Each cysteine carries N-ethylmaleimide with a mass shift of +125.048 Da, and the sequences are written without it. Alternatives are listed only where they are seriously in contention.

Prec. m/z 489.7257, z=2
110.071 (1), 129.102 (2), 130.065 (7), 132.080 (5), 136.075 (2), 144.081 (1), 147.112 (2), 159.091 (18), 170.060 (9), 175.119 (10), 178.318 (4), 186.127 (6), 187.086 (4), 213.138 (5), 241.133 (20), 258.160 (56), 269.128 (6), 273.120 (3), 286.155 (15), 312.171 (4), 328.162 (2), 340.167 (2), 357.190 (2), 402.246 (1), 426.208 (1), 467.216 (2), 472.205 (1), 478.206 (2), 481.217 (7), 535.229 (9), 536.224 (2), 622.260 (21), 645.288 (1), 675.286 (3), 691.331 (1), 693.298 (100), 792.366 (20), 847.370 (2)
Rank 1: WVASGGMDR
ID confidence: secure
Mods: none
Chemical formula: C41H63N13O13S
Precursor mass error: -2.1 ppm
Explained intensity: 74%
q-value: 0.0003
Matched peaks: [(159.09, "imm W"), (175.12, "y1+"), (258.16, "a2+"), (273.12, "y2-NH3+"), (286.16, "b2+"), (357.19, "b3+"), (426.21, "b4-H2O+"), (478.21, "y4+"), (481.22, "parent-NH3++"), (535.23, "y5+"), (622.26, "y6+"), (675.29, "y7-H2O+"), (693.30, "y7+"), (792.37, "y8+")]

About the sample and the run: The study covers Yarrowia lipolytica and Rhodotorula toruloides. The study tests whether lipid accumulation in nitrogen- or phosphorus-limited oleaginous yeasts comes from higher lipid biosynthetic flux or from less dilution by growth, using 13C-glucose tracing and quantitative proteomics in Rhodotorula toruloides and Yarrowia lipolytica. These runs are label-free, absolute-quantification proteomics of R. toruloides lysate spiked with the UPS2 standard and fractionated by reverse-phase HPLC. Conditions of this sample: strain: IFO0880; material: cells; method: label-free data-dependent acquisition, Orbitrap Fusion Lumos. Proteolysis was carried out with trypsin. Fragment ions were generated by HCD.